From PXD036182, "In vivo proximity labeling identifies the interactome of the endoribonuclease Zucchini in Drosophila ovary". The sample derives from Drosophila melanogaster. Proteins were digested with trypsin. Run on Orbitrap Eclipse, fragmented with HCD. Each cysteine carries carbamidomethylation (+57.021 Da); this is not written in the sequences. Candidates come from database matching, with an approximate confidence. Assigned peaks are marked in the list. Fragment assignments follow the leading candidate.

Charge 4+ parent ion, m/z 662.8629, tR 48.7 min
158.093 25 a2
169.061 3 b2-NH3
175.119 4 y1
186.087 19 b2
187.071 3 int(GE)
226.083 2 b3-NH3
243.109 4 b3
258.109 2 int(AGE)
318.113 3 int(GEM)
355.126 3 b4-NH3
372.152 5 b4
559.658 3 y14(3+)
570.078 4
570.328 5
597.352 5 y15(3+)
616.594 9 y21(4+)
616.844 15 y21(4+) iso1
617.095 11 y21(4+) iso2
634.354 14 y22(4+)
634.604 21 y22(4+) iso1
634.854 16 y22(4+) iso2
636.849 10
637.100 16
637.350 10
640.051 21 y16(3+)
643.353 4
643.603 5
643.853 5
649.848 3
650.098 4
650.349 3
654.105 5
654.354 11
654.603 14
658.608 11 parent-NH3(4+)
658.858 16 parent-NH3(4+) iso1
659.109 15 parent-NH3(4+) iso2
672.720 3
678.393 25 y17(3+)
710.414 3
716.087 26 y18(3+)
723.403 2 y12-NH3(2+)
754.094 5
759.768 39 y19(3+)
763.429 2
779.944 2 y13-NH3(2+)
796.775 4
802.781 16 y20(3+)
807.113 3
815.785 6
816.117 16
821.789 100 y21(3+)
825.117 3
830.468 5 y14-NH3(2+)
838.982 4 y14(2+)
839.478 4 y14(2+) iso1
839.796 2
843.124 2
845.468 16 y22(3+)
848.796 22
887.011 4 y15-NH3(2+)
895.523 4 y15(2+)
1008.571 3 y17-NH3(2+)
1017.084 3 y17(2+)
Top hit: NAGEMIDKLTLTFNRTRQAVITR
Posterior probability: 0.90
Calculated mass: 2647.4228 Da
Mass error: -0.1 ppm
Intensity explained: 74%
Protein match: ATP synthase subunit gamma, mitochondrial (ATPsyngamma, O01666)
Organism: Drosophila melanogaster
Observed mass: 2647.422 Da